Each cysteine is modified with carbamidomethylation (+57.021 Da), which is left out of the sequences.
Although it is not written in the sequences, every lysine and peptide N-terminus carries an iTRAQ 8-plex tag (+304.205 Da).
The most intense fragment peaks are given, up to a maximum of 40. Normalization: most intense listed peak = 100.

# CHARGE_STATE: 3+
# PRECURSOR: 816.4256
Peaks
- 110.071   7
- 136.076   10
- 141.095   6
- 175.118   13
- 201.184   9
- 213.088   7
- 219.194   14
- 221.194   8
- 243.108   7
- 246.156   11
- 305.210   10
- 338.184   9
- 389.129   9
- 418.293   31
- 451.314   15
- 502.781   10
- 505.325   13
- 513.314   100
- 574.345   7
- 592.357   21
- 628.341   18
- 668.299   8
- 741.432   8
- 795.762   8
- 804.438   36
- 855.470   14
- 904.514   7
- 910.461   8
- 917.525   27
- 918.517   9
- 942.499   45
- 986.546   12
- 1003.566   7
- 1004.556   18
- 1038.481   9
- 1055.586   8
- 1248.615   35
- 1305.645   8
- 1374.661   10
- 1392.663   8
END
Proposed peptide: ISSPDLSADDSLSNLDPAVAR [near certain]
Mods: only the fixed ones
Share of listed intensity explained: 70%
Bonds covered: 15 of 20
Order taken from the database: P4-D5, A8-D10, P17-V19
Labelled peaks: y1 at 175.118, y2 at 246.156, y5 at 513.314, y6 at 628.341, y7 at 741.432, y8 at 855.470, y9 at 942.499, y10 at 1055.586, b1 at 418.293, b2 at 505.325, b3 at 592.357, b5 at 804.438, b6 at 917.525, b7 at 1004.556, b10 at 1305.645, b11 at 1392.663, b3-H2O at 574.345, b7-H2O at 986.546, b11-H2O at 1374.661, internal PD at 213.088, internal SADD at 389.129, cleaved tag at 305.210

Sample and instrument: The sample was obtained from Phaeodactylum tricornutum. The sample: material: cells. The proteins were cleaved with trypsin. MS/MS acquired on LTQ Orbitrap Velos.